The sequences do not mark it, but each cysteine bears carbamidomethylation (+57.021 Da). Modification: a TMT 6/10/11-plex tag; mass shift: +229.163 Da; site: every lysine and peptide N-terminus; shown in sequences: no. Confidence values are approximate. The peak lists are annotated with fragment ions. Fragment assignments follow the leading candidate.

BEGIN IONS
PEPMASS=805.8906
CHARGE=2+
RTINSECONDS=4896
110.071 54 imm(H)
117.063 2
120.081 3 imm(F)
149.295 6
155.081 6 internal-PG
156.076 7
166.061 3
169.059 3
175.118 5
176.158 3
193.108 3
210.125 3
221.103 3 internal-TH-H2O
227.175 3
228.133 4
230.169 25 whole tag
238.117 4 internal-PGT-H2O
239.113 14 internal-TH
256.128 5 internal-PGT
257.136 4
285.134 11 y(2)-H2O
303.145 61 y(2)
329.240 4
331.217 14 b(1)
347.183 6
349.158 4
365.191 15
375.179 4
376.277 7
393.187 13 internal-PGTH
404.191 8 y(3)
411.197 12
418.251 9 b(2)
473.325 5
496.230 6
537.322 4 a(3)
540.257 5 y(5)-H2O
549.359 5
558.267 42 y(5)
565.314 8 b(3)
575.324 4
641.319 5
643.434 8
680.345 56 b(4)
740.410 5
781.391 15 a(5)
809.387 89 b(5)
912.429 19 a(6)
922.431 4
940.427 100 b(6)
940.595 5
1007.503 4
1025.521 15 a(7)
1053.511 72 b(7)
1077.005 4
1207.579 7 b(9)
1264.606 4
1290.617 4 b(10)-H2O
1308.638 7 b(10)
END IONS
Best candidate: TSFDEMLPGTHF
Est. probability: 99%
Modifications: only the fixed ones | Formula: C70[13C]4H108N15[15N]O22S | Calculated monoisotopic mass: 1609.7649 Da | Precursor mass error: +1.1 ppm | Matched intensity: 81% | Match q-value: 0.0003 | Protein match: 2-oxoglutarate dehydrogenase complex component E1 (Ogdh, Q60597) | Specificity: one end was not made by the enzyme

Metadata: The study's record names Homo sapiens and Mus musculus. Experimental condition: method: TMT isobaric labelling, high pH reversed-phase fractionation, nanoLC-MS/MS DDA; fraction: fraction 11. Proteins were subjected to digestion with trypsin. Fragmentation was carried out by HCD.